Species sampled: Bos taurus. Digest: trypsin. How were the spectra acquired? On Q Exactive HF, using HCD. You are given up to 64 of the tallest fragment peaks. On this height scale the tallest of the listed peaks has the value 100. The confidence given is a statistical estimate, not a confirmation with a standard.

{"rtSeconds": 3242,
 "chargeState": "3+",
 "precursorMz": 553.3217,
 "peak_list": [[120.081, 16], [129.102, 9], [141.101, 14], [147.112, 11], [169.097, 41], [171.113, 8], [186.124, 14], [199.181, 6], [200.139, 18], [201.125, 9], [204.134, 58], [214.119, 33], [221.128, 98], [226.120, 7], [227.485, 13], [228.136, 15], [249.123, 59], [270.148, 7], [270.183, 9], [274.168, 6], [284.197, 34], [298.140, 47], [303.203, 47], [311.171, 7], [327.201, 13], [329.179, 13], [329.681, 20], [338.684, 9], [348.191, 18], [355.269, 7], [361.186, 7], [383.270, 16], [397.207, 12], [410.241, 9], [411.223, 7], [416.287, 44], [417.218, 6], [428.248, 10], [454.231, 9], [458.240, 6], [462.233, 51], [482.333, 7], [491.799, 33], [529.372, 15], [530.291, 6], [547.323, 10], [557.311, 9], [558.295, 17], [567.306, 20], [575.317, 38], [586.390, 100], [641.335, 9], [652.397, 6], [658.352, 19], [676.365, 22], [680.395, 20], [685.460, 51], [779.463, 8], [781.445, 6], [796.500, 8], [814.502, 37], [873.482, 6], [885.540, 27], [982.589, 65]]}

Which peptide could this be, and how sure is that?
TFVNITPAEVGILVGK
Match probability: 99%

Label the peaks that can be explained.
[(147.11, "y1"), (204.13, "y2"), (303.20, "y3"), (416.29, "y4"), (529.37, "y5"), (586.39, "y6"), (685.46, "y7"), (814.50, "y8"), (885.54, "y9"), (982.59, "y10"), (491.80, "y10++"), (249.12, "b2"), (348.19, "b3"), (462.23, "b4"), (575.32, "b5"), (676.37, "b6"), (129.10, "y1-H2O"), (186.12, "y2-H2O"), (796.50, "y8-H2O"), (557.31, "b5-H2O"), (558.30, "b5-NH3"), (658.35, "b6-H2O"), (221.13, "a2"), (547.32, "prec-H2O+++"), (141.10, "internal-PA-CO"), (169.10, "internal-PA"), (171.11, "internal-GI"), (200.14, "internal-NI-CO"), (214.12, "internal-VN"), (228.14, "internal-NI"), (270.18, "internal-VGI"), (284.20, "internal-GIL"), (298.14, "internal-PAE"), (311.17, "internal-NIT-H2O"), (327.20, "internal-VNI"), (329.18, "internal-NIT"), (361.19, "internal-FVN"), (397.21, "internal-PAEV"), (428.25, "internal-VNIT"), (454.23, "internal-PAEVG"), (120.08, "immonium F")]

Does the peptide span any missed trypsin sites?
No missed sites.